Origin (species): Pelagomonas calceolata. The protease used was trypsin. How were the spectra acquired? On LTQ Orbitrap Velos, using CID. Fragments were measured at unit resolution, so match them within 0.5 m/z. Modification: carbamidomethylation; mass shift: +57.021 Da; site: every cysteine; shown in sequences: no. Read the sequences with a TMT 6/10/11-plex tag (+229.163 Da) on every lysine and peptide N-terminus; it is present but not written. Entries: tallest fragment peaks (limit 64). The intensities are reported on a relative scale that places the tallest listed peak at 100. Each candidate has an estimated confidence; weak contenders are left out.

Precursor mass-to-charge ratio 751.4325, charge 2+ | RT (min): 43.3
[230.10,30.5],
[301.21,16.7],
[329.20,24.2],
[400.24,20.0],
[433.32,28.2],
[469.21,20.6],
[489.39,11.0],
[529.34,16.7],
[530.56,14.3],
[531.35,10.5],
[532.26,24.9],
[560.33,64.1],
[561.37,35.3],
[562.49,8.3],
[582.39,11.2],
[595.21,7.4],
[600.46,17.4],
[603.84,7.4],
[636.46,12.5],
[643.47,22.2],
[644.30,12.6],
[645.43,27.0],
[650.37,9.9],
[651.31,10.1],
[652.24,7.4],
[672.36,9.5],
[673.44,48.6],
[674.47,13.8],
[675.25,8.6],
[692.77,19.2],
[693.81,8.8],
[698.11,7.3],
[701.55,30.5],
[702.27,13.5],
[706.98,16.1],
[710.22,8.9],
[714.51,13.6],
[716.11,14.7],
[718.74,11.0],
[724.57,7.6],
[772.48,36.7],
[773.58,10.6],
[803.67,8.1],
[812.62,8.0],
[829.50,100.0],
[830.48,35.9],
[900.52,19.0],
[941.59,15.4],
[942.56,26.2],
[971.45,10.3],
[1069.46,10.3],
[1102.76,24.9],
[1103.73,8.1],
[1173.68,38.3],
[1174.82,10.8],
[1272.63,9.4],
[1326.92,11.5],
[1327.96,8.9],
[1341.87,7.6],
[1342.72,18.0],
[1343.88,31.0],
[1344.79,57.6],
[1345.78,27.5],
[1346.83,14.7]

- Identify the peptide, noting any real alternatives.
  VACIGPNGAGK
ID confidence: 99%

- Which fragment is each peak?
  301.21: a1+
329.20: b1+
400.24: b2+
433.32: y2+
532.26: a3+
560.33: b3+
645.43: a4+
673.44: b4+
674.47: b4+ isotope
772.48: y6+
773.58: y6+ isotope
829.50: y7+
830.48: y7+ isotope
941.59: b7+
942.56: y8+
1069.46: b9+
1173.68: y10+
1174.82: y10+ isotope

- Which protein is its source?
  ABC transporter domain-containing protein (PECAL_3P20680, A0A8J2SKK2), residues 657 to 667.

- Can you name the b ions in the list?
  b1, b2, b3, b4, b7 and b9.

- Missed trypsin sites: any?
  No, none.